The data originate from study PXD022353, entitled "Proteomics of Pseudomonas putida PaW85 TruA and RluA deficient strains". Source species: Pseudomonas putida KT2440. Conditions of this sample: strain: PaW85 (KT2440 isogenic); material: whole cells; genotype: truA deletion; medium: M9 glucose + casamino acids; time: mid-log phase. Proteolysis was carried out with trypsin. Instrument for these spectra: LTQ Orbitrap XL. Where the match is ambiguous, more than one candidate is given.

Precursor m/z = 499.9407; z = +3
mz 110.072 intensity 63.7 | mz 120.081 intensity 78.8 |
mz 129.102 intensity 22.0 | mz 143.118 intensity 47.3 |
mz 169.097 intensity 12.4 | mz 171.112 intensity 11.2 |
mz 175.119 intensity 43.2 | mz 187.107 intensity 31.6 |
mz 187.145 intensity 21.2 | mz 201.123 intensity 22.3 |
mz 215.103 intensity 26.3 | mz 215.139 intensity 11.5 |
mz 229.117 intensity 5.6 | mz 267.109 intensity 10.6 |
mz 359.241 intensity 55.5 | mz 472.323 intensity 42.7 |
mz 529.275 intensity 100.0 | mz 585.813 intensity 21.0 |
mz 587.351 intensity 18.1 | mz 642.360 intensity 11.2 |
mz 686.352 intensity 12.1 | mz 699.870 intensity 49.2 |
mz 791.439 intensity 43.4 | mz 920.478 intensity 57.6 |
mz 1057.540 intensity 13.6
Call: VDLLHEGFDIALR - fair / VDLLHEGFDLALR - speculative
Leucine and isoleucine cannot be told apart here.
Measured neutral mass: 1496.800 Da
Fragment assignments, taking the likeliest candidate:
mz,ion
110.072,H immonium
120.081,F immonium
175.119,y1
187.107,a2
201.123,int. DL-28
215.103,b2
229.117,int. DL
267.109,int. HE
359.241,y3
472.323,y4
529.275,y9(2+)
585.813,y10(2+)
587.351,y5
642.360,y11(2+)
699.870,y12(2+)
791.439,y7
920.478,y8
1057.540,y9